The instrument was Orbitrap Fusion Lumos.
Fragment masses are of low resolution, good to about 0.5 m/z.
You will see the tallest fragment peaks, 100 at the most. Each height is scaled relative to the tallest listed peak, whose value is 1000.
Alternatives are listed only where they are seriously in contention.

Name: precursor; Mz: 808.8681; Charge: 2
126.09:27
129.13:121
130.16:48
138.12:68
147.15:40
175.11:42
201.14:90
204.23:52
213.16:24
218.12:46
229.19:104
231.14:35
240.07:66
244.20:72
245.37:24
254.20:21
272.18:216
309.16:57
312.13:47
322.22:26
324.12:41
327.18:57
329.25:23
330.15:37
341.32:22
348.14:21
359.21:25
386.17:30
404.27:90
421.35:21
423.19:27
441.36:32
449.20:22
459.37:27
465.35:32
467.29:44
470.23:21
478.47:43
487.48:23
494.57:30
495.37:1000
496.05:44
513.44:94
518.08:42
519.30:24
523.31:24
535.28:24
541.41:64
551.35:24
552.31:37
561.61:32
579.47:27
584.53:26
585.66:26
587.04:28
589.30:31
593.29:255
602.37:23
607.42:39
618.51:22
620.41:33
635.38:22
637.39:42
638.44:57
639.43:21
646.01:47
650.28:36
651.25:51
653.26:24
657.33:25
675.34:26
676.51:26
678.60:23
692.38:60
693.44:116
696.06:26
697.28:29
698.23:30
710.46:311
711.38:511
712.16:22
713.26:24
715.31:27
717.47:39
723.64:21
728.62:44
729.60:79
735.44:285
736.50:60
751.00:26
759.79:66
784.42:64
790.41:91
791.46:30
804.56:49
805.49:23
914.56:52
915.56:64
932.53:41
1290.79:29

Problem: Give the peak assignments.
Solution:
y1-H2O	129.13
y1	147.15
a2 or y2-NH3	201.14
y2	218.12
b2	229.19
b3-H2O	312.13
y3-H2O	329.25
y4	404.27
b4	459.37
y5-H2O	523.31
y5	541.41
y6-H2O	620.41
y6	638.44
y6 iso1	639.43
y13-H3PO4 2+	710.46
y7-H2O	717.47
y7	735.44
y7 iso1	736.50
b7-H3PO4	784.42
y9-H3PO4	932.53
y12-H3PO4	1290.79

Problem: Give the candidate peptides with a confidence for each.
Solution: VETEKQS(+79.97)PPHGEAK
Chance of being right: 0.99

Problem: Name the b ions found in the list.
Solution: b2 and b4.